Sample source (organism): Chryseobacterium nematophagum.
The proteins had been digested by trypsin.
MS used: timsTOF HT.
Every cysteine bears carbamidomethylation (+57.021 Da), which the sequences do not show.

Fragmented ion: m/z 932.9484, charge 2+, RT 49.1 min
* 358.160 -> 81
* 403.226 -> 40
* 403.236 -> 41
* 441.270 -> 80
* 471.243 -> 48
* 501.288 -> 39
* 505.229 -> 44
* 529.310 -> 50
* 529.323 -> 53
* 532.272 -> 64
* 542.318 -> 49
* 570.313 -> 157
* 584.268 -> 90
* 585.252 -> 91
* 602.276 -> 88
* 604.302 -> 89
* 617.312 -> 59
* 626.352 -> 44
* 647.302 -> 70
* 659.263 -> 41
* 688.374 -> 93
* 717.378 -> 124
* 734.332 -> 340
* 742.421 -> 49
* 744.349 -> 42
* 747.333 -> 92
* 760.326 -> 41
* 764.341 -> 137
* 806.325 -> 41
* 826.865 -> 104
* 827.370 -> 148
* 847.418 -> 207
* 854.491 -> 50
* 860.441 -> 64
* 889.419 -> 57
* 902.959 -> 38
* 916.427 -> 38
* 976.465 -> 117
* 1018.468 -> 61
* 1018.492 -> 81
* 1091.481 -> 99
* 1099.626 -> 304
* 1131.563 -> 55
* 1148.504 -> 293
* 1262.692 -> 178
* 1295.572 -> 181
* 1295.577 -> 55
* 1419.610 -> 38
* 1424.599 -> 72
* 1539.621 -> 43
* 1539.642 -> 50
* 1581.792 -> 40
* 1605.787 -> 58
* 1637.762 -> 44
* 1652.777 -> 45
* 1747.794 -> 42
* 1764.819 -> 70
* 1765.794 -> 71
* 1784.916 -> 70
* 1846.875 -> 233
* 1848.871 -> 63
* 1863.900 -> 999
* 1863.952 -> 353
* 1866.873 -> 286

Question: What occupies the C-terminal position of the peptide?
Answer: R, that is, arginine.

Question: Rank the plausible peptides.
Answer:
  VLLDEFGDELSDEEVR - 99%

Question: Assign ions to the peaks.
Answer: 358.160 [internal LDE], 403.226 [y3], 441.270 [b4], 471.243 [internal LLDE], 505.229 [internal LDEF], 532.272 [y4], 542.318 [a5], 570.313 [b5], 647.302 [y5], 717.378 [b6], 734.332 [y6], 826.865 [y14²⁺], 827.370 [y14²⁺ iso1], 847.418 [y7], 889.419 [b8], 976.465 [y8], 1018.468 [b9], 1091.481 [y9], 1131.563 [b10], 1148.504 [y10], 1295.577 [y11], 1424.599 [y12], 1539.642 [y13], 1747.794 [y15-H2O], 1765.794 [y15]